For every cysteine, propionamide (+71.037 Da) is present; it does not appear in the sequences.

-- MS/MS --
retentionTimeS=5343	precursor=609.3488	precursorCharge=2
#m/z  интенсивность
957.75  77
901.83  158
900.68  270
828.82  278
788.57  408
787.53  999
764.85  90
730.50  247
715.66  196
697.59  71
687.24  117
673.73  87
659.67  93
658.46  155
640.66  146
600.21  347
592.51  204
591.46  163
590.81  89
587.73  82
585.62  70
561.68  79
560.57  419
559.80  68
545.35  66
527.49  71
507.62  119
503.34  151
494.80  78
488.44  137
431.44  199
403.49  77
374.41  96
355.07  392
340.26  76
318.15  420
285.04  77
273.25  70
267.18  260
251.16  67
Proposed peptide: GFLLGGIGELNK - 99%
Calculated monoisotopic mass: 1216.6816 Da | Error: +1.2 ppm | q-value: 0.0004 | From protein: V-type proton ATPase subunit F (ATP6V1F, Q16864) | Location: 19-30 | Specificity: one end was not made by the enzyme | Residues the ladder does not order: G1-F2, N11-K12
Assignments:
y3	374.41
y4	503.34
y5	560.57
y6	673.73
y7	730.50
y8	787.53
y9	900.68
y10 2+	507.62
b3	318.15
b4	431.44
b5	488.44
b6	545.35
b7	658.46
b8	715.66
b10	957.75
b6-H2O	527.49
b7-H2O	640.66
b8-H2O	697.59
a4	403.49
prec-H2O 2+	600.21
y5 iso1	561.68
y8 iso1	788.57
y9 iso1	901.83

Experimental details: The material is from Homo sapiens. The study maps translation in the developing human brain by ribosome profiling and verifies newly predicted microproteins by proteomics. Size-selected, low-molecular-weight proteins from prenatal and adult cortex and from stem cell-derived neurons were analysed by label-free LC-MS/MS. Experimental condition: material: neurons. Cleavage enzyme: trypsin. Peptides were fragmented with CID and the spectra were recorded on LTQ Orbitrap Velos. Fragment tolerance: 0.5 m/z.